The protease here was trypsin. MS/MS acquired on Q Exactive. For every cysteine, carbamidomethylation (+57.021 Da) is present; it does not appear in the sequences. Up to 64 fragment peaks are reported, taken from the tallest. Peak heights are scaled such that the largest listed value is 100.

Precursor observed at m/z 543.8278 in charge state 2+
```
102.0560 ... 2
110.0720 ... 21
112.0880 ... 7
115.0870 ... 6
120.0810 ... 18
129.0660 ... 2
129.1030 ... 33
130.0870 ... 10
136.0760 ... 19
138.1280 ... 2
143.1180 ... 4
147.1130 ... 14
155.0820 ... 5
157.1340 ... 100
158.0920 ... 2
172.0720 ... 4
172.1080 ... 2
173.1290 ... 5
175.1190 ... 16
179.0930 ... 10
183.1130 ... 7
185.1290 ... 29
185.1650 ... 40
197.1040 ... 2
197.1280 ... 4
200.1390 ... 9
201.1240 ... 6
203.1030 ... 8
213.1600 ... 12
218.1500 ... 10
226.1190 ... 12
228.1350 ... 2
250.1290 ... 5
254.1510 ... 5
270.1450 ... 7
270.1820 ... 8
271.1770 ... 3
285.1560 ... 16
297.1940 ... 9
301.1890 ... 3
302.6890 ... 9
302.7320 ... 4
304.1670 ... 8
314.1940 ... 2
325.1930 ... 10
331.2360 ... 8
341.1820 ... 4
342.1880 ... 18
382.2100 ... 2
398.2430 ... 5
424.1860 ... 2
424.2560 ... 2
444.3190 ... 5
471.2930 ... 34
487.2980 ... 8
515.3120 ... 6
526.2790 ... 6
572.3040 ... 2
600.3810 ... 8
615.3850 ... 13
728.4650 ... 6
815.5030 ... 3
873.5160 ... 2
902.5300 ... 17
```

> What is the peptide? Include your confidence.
{"AISSLGNLLAK": "99%"}

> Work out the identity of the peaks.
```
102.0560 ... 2 ?
110.0720 ... 21 ?
112.0880 ... 7 ?
115.0870 ... 6 ?
120.0810 ... 18 ?
129.0660 ... 2 ?
129.1030 ... 33 y1-H2O
130.0870 ... 10 y1-NH3
136.0760 ... 19 ?
138.1280 ... 2 ?
143.1180 ... 4 ?
147.1130 ... 14 y1
155.0820 ... 5 ?
157.1340 ... 100 a2
158.0920 ... 2 ?
172.0720 ... 4 ?
172.1080 ... 2 ?
173.1290 ... 5 ?
175.1190 ... 16 ?
179.0930 ... 10 ?
183.1130 ... 7 ?
185.1290 ... 29 b2
185.1650 ... 40 ?
197.1040 ... 2 ?
197.1280 ... 4 ?
200.1390 ... 9 y2-H2O
201.1240 ... 6 y2-NH3
203.1030 ... 8 ?
213.1600 ... 12 ?
218.1500 ... 10 y2
226.1190 ... 12 ?
228.1350 ... 2 ?
250.1290 ... 5 ?
254.1510 ... 5 b3-H2O
270.1450 ... 7 ?
270.1820 ... 8 ?
271.1770 ... 3 ?
285.1560 ... 16 int. LGN
297.1940 ... 9 ?
301.1890 ... 3 ?
302.6890 ... 9 ?
302.7320 ... 4 ?
304.1670 ... 8 ?
314.1940 ... 2 ?
325.1930 ... 10 ?
331.2360 ... 8 y3
341.1820 ... 4 b4-H2O
342.1880 ... 18 ?
382.2100 ... 2 ?
398.2430 ... 5 int. LGNL
424.1860 ... 2 ?
424.2560 ... 2 ?
444.3190 ... 5 y4
471.2930 ... 34 ?
487.2980 ... 8 ?
515.3120 ... 6 ?
526.2790 ... 6 ?
572.3040 ... 2 ?
600.3810 ... 8 ?
615.3850 ... 13 y6
728.4650 ... 6 y7
815.5030 ... 3 y8
873.5160 ... 2 ?
902.5300 ... 17 y9
```

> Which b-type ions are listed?
b2.